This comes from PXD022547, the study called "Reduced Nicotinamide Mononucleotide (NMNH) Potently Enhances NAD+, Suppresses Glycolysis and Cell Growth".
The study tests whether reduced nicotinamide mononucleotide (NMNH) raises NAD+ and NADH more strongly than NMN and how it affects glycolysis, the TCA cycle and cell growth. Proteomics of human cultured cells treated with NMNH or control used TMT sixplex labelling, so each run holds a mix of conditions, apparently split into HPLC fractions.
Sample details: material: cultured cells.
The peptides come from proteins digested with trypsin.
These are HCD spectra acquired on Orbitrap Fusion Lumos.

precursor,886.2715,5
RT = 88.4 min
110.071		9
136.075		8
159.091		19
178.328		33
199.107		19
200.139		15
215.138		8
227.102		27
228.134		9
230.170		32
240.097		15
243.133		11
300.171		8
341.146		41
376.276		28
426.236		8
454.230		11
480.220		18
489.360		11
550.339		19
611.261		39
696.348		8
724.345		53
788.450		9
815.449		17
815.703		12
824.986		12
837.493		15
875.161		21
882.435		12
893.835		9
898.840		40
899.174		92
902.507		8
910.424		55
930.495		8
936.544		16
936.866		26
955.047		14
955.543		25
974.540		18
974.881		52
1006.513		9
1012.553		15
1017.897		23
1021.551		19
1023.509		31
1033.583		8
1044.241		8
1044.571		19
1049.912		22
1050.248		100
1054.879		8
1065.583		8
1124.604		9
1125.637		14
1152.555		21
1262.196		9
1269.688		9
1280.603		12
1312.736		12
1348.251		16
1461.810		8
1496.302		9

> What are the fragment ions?
110.071 (imm(H)), 136.075 (imm(Y)), 159.091 (imm(W)), 200.139 (a(2)), 228.134 (b(2)), 230.170 (cleaved tag), 341.146 (int(PEN)), 376.276 (y(1)), 454.230 (int(PENI)), 480.220 (b(4)), 489.360 (y(2)), 611.261 (b(5)), 696.348 (a(6)), 724.345 (b(6)), 824.986 (y(10)^2), 875.161 (y(18)^3), 882.435 (a(7)), 898.840 (y(19)^3), 899.174 (y(19)^3 isotope), 910.424 (b(7)), 955.047 (y(12)^2), 955.543 (y(12)^2 isotope), 1023.509 (b(8)), 1049.912 (y(23)^3), 1152.555 (b(9)), 1280.603 (b(10))

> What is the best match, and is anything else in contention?
NIDHMLWLEQPENIATC[Carbamidomethyl]IALRPYPK[TMT6plex]EEVGQYLK[TMT6plex], probability 0.99

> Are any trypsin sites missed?
Yes; the enzyme missed 1, after K25.

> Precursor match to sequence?
Using the theoretical m/z of 886.2717, one obtains an error of -0.3 ppm.

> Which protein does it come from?
Putative peptidyl-tRNA hydrolase PTRHD1 (PTRHD1, Q6GMV3), residues 102 to 134.

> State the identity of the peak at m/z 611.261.
m/z 611.261 is b(5): the first 5 residues (NIDHM), charge 1+.